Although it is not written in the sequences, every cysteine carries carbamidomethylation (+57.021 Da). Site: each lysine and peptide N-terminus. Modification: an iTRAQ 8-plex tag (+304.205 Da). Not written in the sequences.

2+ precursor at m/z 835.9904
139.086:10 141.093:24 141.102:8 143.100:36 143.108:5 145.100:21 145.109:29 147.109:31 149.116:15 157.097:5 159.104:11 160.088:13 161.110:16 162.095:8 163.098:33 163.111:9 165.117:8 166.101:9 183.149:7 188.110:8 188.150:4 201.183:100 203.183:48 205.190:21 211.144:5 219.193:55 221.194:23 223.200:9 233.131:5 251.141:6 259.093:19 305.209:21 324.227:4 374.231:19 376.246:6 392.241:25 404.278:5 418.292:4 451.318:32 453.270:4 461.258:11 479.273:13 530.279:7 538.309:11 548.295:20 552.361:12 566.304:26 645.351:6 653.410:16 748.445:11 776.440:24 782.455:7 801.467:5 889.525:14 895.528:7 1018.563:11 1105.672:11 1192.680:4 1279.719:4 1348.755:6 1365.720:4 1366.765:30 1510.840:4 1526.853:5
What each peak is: [(451.318, "y1 +K"), (552.361, "y2 +T"), (653.410, "y3 +T"), (782.455, "y4 +E"), (895.528, "y5 +L"), (1105.672, "y7 +PI"), (1279.719, "y9 +SS"), (392.241, "b1 +S"), (479.273, "b2 +S"), (566.304, "b3 +S"), (776.440, "b5 +PI"), (889.525, "b6 +L"), (1018.563, "b7 +E"), (461.258, "b2-H2O"), (548.295, "b3-H2O"), (645.351, "b4-H2O"), (538.309, "a3"), (748.445, "a5"), (324.227, "int PIL"), (453.270, "int PILE"), (305.209, "tag ion")]
Proposed sequence: SSSPILETTK - confident, 99%
Mods: only the fixed ones; Share of listed intensity explained: 29%; Bond coverage: 8 of 9; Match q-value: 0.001; Protein: Cell envelope-related transcriptional attenuator (MAE_03000, B0JMV8); Location: 404-413

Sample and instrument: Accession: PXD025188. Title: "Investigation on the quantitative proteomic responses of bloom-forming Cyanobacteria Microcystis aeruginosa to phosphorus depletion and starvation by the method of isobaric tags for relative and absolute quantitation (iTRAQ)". This one is from Microcystis aeruginosa. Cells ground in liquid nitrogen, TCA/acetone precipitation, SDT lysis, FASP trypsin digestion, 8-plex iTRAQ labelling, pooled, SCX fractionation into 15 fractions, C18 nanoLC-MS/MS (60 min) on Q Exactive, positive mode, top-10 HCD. Sample details: strain: FACHB-905; material: cells; medium: BG-11 with varied phosphorus; time: 7 days; mixed conditions: phosphorus 5.4 mg/L (2 replicates), 0.054 mg/L (3 replicates), 0 mg/L (3 replicates); fraction: SCX fraction 6. The digestion used trypsin. Instrument: Q Exactive HF, HCD.